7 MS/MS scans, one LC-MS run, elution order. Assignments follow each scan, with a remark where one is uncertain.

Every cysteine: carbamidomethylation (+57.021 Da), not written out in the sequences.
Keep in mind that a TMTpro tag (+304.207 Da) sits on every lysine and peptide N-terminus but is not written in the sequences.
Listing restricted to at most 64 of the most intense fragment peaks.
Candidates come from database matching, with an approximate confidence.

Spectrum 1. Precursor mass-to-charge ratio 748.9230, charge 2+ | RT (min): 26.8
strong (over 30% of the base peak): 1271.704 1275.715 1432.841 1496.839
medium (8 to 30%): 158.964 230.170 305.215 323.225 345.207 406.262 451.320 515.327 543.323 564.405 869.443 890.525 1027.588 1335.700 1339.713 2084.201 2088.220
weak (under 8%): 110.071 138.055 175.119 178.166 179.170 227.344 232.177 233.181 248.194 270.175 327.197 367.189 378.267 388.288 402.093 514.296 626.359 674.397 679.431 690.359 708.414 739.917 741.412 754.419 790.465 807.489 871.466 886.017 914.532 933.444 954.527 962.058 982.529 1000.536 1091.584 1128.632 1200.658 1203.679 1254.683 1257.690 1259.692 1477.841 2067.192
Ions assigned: y1 at 451.320, y2 at 564.405, y3 at 679.431, y4 at 807.489, y5 at 954.527, y6 at 1091.584, b1 at 406.262, b2 at 543.323, b3 at 690.359, b5 at 933.444, y4-NH3 at 790.465, y5-CH4SO at 890.525, y6-CH4SO at 1027.588, b3-CH4SO at 626.359, b4-CH4SO at 754.419, b5-CH4SO at 869.443, b6-CH4SO at 982.529, a1 at 378.267, a2 at 515.327, prec-H2O++ at 739.917, prec at 1496.839, immonium H at 110.071, cleaved tag at 305.215
Assignment: THM[+15.9949]QDLK
Confidence: good
PTMs: oxidation on M3; Theoretical neutral mass: 1495.8314 Da; Mass error: +0.0 ppm; Backbone bonds with an ion: 6 of 6; Neutral mass: 1495.831 Da

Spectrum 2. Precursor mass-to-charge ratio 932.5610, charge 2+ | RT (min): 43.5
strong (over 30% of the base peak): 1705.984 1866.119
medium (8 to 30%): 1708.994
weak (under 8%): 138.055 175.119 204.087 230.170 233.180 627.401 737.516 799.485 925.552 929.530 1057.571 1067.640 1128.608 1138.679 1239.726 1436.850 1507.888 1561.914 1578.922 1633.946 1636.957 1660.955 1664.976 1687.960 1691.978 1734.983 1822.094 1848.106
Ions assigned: y1 at 175.119, b1 at 737.516
Assignment: KAEEATPVAALR
Confidence: tentative
Neutral mass: 1863.107 Da

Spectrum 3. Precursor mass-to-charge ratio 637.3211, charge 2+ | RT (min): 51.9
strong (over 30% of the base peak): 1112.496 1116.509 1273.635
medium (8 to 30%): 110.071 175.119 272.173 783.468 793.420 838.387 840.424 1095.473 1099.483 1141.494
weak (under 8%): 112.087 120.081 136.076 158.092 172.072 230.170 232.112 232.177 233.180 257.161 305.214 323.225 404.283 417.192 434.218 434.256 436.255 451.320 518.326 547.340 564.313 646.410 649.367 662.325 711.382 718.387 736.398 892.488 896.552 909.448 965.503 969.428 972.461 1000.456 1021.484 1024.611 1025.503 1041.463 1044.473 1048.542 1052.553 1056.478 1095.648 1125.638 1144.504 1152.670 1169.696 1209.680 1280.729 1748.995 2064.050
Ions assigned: y1 at 175.119, y3 at 434.218, y7 at 838.387, b1 at 436.255, b3 at 564.313, b4 at 711.382, b5 at 840.424, b6 at 1000.456, y1-NH3 at 158.092, y2-NH3 at 257.161, y3-NH3 at 417.192, a6 at 972.461, prec at 1273.635, immonium R-NH3 at 112.087, immonium F at 120.081, cleaved tag at 305.214
Assignment: MGAFECVR
Confidence: good
PTMs: only the fixed ones; Theoretical neutral mass: 1272.6280 Da; Mass error: -0.2 ppm; Backbone bonds with an ion: 6 of 7; Neutral mass: 1272.628 Da

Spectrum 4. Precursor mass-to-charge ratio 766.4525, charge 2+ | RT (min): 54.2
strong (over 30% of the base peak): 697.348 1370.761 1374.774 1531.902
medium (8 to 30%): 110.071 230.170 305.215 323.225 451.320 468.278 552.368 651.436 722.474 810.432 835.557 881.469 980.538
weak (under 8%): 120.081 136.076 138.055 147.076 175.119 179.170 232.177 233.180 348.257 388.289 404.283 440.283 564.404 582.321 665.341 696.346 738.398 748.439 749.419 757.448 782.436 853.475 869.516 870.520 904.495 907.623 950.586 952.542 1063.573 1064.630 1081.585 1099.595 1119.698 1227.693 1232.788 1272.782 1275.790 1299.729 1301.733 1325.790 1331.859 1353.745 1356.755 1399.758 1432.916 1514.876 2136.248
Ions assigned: y1 at 451.320, y2 at 552.368, y3 at 651.436, y4 at 722.474, y5 at 835.557, y6 at 950.586, y7 at 1064.630, b1 at 468.278, b2 at 582.321, b3 at 697.348, b4 at 810.432, b5 at 881.469, b6 at 980.538, b7 at 1081.585, b7-H2O at 1063.573, a1 at 440.283, a4 at 782.436, a5 at 853.475, a6 at 952.542, prec-H2O++ at 757.448, prec at 1531.902, immonium Y at 136.076, cleaved tag at 305.215
Assignment: YNDIAVTK
Confidence: firm
PTMs: only the fixed ones; Theoretical neutral mass: 1530.8903 Da; Mass error: +0.1 ppm; Backbone bonds with an ion: 7 of 7; Source protein: Ubiquitin carboxyl-terminal hydrolase 25 (Usp25, A0A8I5ZPF8); Residues: 624-631; Taxon: Rattus norvegicus; Neutral mass: 1530.890 Da

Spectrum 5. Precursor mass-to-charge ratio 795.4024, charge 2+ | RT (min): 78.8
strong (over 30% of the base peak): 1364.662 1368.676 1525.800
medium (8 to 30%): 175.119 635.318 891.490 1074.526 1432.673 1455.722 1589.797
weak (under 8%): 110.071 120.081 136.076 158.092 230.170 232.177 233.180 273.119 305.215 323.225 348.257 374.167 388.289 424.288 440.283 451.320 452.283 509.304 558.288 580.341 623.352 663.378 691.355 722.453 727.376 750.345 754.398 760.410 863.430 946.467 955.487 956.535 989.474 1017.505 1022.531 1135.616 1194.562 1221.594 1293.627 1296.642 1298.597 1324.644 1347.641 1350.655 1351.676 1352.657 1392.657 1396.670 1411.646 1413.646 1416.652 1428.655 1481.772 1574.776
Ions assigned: y1 at 175.119, y5 at 635.318, y6 at 750.345, y7 at 863.430, b1 at 452.283, b2 at 509.304, b3 at 580.341, b4 at 727.376, b6 at 955.487, y1-NH3 at 158.092, y2-NH3 at 273.119, y3-NH3 at 374.167, y8-CH4SO at 946.467, y9-CH4SO at 1017.505, y10-CH4SO at 1074.526, b4-CH4SO at 663.378, b6-CH4SO at 891.490, b7-CH4SO at 1022.531, b8-CH4SO at 1135.616, a1 at 424.288, prec at 1589.797, immonium F at 120.081, cleaved tag at 305.215
Assignment: FGAM[+15.9949]LDMLTDR
Confidence: firm
PTMs: oxidation on M4; Theoretical neutral mass: 1588.7914 Da; Mass error: -0.7 ppm; Backbone bonds with an ion: 7 of 10; Source protein: CDP-diacylglycerol--inositol 3-phosphatidyltransferase (Cdipt, P70500); Residues: 63-73; Taxon: Rattus norvegicus; Neutral mass: 1588.790 Da

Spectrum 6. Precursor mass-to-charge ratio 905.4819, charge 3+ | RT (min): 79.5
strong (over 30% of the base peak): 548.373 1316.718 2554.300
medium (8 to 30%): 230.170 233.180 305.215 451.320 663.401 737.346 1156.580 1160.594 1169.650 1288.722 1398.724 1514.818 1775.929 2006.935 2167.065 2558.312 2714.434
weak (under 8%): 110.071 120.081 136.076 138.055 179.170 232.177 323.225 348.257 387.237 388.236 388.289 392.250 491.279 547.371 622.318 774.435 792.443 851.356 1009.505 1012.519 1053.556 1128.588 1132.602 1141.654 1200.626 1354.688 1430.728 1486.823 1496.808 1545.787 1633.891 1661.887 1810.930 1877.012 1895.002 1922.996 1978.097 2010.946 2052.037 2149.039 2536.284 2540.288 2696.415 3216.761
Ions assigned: y1 at 451.320, y2 at 548.373, y3 at 663.401, y4 at 792.443, y6 at 1053.556, y7 at 1200.626, y9 at 1398.724, y10 at 1545.787, y11 at 1978.097, b2 at 491.279, b3 at 622.318, b4 at 737.346, b5 at 1169.650, b6 at 1316.718, b8 at 1514.818, b9 at 1661.887, b10 at 1775.929, b11 at 1922.996, b12 at 2052.037, b13 at 2167.065, y4-H2O at 774.435, b8-H2O at 1496.808, b13-H2O at 2149.039, a5 at 1141.654, a6 at 1288.722, a8 at 1486.823, a9 at 1633.891, a11 at 1895.002, prec at 2714.434, immonium F at 120.081, cleaved tag at 305.215
Assignment: GEMDKFPTFNFEDPK
Confidence: firm
PTMs: only the fixed ones; Theoretical neutral mass: 2713.4243 Da; Mass error: -0.2 ppm; Backbone bonds with an ion: 12 of 14; Source protein: ATP synthase peripheral stalk subunit F6, mitochondrial (Atp5pf, P21571); Residues: 85-99; Taxon: Rattus norvegicus; Neutral mass: 2713.424 Da

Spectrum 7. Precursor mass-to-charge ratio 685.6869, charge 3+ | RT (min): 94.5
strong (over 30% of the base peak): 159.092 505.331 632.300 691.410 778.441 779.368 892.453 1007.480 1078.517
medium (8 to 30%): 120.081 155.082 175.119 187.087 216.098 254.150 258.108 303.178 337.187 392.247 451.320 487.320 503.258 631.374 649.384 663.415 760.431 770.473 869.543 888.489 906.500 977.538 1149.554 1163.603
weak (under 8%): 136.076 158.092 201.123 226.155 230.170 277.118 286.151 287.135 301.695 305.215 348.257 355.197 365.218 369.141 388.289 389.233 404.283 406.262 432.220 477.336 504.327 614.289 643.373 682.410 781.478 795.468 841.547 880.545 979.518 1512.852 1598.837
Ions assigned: y1 at 175.119, y3 at 303.178, y4 at 432.220, y5 at 503.258, y6 at 632.300, y7 at 779.368, y8 at 892.453, y9 at 1007.480, y10 at 1078.517, y11 at 1149.554, b1 at 392.247, b2 at 505.331, b3 at 691.410, b4 at 778.441, b5 at 906.500, b6 at 977.538, b8 at 1163.603, y1-NH3 at 158.092, y3-NH3 at 286.151, y6-H2O at 614.289, b2-H2O at 487.320, b4-H2O at 760.431, b5-H2O at 888.489, a2 at 477.336, a3 at 663.415, int(SQ) at 216.098, int(AAD) at 258.108, int(FE) at 277.118, int(SQA) at 287.135, immonium F at 120.081, immonium W at 159.092, cleaved tag at 305.215
Assignment: SLWSQAADLFEAEGAR
Confidence: firm
PTMs: only the fixed ones; Theoretical neutral mass: 2054.0394 Da; Mass error: -0.2 ppm; Backbone bonds with an ion: 14 of 15; Source protein: Glutamyl-tRNA(Gln) amidotransferase subunit A, mitochondrial (Qrsl1, Q5FWT5); Residues: 292-307; Taxon: Rattus norvegicus; Neutral mass: 2054.039 Da

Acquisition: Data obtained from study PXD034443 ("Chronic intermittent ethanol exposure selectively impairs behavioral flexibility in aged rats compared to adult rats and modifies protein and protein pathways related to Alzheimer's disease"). Sample source (organism): Rattus norvegicus. Recorded for this sample: material: hippocampus; time: aged (70 weeks old at start); tmt mix: ethanol gavage and water gavage rats; fraction: 4. Digested with trypsin. The spectra were recorded on Q Exactive HF.